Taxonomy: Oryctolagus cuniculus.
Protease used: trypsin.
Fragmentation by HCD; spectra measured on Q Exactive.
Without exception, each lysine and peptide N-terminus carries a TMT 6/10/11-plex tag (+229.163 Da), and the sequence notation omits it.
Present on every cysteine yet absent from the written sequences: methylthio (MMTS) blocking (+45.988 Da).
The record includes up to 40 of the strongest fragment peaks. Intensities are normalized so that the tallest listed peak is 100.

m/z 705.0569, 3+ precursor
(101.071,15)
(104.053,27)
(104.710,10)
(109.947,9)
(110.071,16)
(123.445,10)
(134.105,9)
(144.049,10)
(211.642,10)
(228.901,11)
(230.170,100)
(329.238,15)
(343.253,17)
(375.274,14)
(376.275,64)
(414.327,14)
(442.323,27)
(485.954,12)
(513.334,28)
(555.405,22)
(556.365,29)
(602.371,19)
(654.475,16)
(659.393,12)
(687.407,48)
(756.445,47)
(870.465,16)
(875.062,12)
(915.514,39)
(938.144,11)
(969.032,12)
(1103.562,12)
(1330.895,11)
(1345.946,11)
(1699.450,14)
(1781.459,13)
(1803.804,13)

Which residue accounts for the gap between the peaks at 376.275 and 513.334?
It works out to 137.059, which fits histidine (H) (residue mass 137.059).

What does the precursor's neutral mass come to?
2112.149 Da, where the mass equals 3 times (m/z − 1.00728).

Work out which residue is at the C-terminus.
Lysine, written K.

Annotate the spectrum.
376.275 -> y_1, 513.334 -> y_2, 870.465 -> y_5, 343.253 -> b_1, 442.323 -> b_2, 556.365 -> b_3, 687.407 -> b_4, 915.514 -> b_6, 414.327 -> a_2, 101.071 -> immonium Q, 104.053 -> immonium M, 110.071 -> immonium H, 230.170 -> cleaved tag

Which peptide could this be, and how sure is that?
{"LVNMLDTVQDNQHK": "near certain"}

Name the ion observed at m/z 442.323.
The peak at m/z 442.323 is assigned to b_2, which represents the first 2 residues (LV), charge 1+.

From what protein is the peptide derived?
Caveolae associated protein 2 (CAVIN2, G1TEA3), residues 65 to 78.